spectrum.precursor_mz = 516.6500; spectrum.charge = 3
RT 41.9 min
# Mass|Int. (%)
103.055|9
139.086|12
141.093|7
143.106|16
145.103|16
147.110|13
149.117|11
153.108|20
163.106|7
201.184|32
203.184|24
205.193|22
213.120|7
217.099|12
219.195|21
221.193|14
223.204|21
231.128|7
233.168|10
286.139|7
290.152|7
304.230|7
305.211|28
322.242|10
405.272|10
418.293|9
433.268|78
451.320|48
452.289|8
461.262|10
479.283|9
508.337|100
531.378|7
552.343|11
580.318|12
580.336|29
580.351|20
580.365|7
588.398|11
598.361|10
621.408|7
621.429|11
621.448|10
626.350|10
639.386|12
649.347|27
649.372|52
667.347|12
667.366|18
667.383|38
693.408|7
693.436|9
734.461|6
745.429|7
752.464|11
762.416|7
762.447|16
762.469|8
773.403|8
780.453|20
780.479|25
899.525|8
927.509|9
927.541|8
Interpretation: [+304.2054]-QFSLFLGK[+304.2054] - 99%
Theoretical neutral mass: 1546.9333 Da; Precursor error: -3.3 ppm; Intensity explained: 39%; Precursor neutral mass: 1546.928 Da; Order not fixed by the main ion series: none
Marked peaks: cleaved tag (305.211), a1 (405.272), b1 (433.268), y1 (451.320), y2 (508.337), a2 (552.343), b2 (580.336), y3 (621.429), b3-H2O (649.347), b3 (667.366), b4-H2O (762.447), b4 (780.453), a5 (899.525), b5 (927.509)

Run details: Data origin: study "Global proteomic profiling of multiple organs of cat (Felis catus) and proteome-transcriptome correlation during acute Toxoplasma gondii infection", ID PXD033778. Derived from Felis catus. Sample details: time: 7 days post-infection. Digest: trypsin. Instrument = TripleTOF 5600.